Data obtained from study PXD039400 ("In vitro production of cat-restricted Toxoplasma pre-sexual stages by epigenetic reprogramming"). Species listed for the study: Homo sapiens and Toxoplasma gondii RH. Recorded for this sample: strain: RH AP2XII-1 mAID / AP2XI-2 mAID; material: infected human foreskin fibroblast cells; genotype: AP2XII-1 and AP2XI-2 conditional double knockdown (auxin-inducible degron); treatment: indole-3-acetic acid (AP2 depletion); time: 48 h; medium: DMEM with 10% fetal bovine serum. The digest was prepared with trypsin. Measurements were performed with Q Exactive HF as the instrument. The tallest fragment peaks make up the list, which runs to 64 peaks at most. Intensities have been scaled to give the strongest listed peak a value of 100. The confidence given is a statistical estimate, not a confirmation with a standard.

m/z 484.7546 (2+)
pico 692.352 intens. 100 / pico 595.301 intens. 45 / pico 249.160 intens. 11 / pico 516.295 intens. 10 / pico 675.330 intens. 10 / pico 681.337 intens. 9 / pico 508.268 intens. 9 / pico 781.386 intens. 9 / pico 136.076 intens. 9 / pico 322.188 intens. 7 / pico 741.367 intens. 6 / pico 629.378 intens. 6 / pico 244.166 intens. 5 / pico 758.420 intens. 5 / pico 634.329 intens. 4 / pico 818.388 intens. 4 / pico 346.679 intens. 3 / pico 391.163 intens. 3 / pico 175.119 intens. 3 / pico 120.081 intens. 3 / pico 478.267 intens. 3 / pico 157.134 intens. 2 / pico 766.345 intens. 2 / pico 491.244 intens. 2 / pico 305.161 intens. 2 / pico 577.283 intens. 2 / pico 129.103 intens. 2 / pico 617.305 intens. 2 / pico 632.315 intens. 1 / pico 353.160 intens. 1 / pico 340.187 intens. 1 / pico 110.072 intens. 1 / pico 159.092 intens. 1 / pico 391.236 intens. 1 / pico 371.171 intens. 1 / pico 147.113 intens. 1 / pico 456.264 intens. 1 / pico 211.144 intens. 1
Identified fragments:
175.119  y1
322.188  y2
508.268  y3
595.301  y4
692.352  y5
346.679  y5++
305.161  y2-NH3
491.244  y3-NH3
577.283  y4-H2O
675.330  y5-NH3
249.160  a2
211.144  int. IP
353.160  int. PSW-H2O
371.171  int. PSW
120.081  imm F
136.076  imm Y
159.092  imm W
Peptide matches:
1. YIPSWFR (99%)
PTMs: none
Elemental formula: C49H65N11O10
Calculated mass: 967.4916 Da
Mass error: +3.2 ppm
Share of listed intensity explained: 73%
Bonds covered: 5 of 6
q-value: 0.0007
Protein: WD domain, G-beta repeat-containing protein (BN1205_095510, A0A125YVF2)
Order taken from the database: Y1-I2